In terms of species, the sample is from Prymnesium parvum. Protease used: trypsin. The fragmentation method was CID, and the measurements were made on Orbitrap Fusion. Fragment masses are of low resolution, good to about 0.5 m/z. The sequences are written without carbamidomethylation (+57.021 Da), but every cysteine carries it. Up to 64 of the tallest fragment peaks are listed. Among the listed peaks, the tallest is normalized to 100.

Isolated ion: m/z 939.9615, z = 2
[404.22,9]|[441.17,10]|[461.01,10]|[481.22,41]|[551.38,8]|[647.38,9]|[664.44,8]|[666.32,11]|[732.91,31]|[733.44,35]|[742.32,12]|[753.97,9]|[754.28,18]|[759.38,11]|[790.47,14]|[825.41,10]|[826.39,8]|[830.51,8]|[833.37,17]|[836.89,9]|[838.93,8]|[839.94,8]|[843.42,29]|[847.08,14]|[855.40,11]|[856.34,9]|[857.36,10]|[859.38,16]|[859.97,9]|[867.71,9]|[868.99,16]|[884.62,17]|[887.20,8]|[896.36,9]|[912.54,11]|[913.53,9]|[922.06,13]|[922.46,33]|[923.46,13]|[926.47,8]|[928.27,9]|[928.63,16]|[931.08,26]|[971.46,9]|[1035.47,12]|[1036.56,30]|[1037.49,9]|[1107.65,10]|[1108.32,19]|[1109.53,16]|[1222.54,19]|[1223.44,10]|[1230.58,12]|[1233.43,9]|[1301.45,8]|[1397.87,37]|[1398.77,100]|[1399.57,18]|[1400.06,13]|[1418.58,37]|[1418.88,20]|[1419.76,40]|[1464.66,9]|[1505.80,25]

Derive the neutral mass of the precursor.
Evaluating 2 × (m/z − 1.00728) gives 1877.908 Da.

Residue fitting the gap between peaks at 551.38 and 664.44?
That is a gap of 113.06, so it matches leucine or isoleucine (L/I) (residue mass 113.08).

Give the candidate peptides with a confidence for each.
{"NSTASPVWDEQLFLSGK": "99%"}

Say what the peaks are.
404.22: y(4)
551.38: y(5)
664.44: y(6)
1036.56: y(9)
1222.54: y(10)
1418.58: y(12)
1505.80: y(13)
843.42: b(8)
647.38: y(6)-NH3
825.41: b(8)-H2O
931.08: precursor-H2O++
1037.49: y(9) isotope
1223.44: y(10) isotope

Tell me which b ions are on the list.
b8.

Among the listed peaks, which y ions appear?
y4, y5, y6, y9, y10, y12 and y13.

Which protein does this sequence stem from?
Calmodulin (AB1Y20_003861, A0AB34J7S2), residues 760 to 776.

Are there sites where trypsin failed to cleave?
Missed cleavages: none.